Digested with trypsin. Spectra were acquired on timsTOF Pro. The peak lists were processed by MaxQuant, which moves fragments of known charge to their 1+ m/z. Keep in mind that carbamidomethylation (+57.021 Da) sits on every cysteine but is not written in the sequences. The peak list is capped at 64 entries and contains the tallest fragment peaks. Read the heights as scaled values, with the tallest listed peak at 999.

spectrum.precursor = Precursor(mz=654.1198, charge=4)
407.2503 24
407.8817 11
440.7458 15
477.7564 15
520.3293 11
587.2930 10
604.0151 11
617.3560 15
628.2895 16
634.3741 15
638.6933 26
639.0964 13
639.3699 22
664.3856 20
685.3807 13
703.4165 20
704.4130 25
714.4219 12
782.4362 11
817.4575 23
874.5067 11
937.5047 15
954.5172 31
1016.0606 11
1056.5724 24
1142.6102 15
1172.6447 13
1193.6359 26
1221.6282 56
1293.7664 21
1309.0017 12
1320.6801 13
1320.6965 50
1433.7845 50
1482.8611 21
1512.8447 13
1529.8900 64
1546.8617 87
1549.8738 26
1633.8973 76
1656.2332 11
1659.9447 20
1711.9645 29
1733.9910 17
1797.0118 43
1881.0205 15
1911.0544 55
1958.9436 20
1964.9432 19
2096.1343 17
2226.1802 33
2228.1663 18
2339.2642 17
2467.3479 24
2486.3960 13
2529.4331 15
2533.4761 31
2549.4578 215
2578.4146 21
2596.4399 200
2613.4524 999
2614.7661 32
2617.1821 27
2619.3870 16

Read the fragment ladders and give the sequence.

Since the precursor at m/z 654.1198 has charge 4+, its neutral mass is 2612.450 Da.

The y series is read from the C-terminus and starts from water plus a proton (19.018):
y? 703.4165: +684.3987 = residues left unassigned
y? 817.4575: +114.0410 = N
y? 954.5172: +137.0597 = H
y? 1293.7664: +339.2492 = residues left unassigned
y? 1529.8900: +236.1236 = a gap, perhaps H + V
y? 1733.9910: +204.1010 = a gap, perhaps F + G
y? 1881.0205: +147.0295 = M(+15.99)
Spacing between the final y ion and MH+: 732.44 = residues left unassigned

Take a proton (1.007) as the start and read the b series from the N-terminus:
b? 407.2503: +406.2430 = residues left unassigned
b? 520.3293: +113.0790 = L/I
b? 634.3741: +114.0448 = N
b? 937.5047: +303.1306 = a gap, perhaps M(+15.99) + R
b? 1221.6282: +284.1235 = a gap, perhaps F + H
b? 1320.6965: +99.0683 = V
b? 1433.7845: +113.0880 = L/I
b? 1546.8617: +113.0772 = L/I
b? 1659.9447: +113.0830 = L/I
b? 1797.0118: +137.0671 = H
b? 1911.0544: +114.0426 = N
b? 2226.1802: +315.1258 = a gap, perhaps E + W
b? 2339.2642: +113.0840 = L/I
b? 2467.3479: +128.0837 = K
Going from the last b ion to the whole peptide (MH+ minus water): 128.10 = K

Between the cleavages of b 634.3741 and y 1881.0205, by the precursor mass: 99.07 = V
Between the cleavages of b 937.5047 and y 1733.9910, by the precursor mass: 57.03 = G
Between the cleavages of b 937.5047 and y 1529.8900, by the precursor mass: 147.07 = F
Between the cleavages of b 1221.6282 and y 1529.8900, by the precursor mass: 137.05 = H

These steps get as far as <406.2430>LNVM[Oxidation]GFHVLLLHN<315.1258>LKK, leaving the gaps open. Any L could be I.

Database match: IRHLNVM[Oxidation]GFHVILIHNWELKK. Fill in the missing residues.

406.2430: IRH, 406.244 by calculation
315.1258: WE, 315.122 by calculation
Total: 2612.453 Da calculated, 2612.450 Da from the precursor.

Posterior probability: 99%
Matched peaks:
b3: 407.2503
b10(3+): 407.8817
b7(2+): 440.7458
y7(2+): 477.7564
b4: 520.3293
b5-NH3: 617.3560
b5: 634.3741
y5: 703.4165
y6: 817.4575
b8: 937.5047
y7: 954.5172
y19(2+): 1172.6447
a10: 1193.6359
b10: 1221.6282
y10: 1293.7664
b11: 1320.6965
b12: 1433.7845
b13-CH4SO: 1482.8611
y12: 1529.8900
b13: 1546.8617
b14: 1659.9447
y14: 1733.9910
b15: 1797.0118
y15: 1881.0205
b16: 1911.0544
b18: 2226.1802
b19: 2339.2642
b20: 2467.3479
precursor: 2613.4524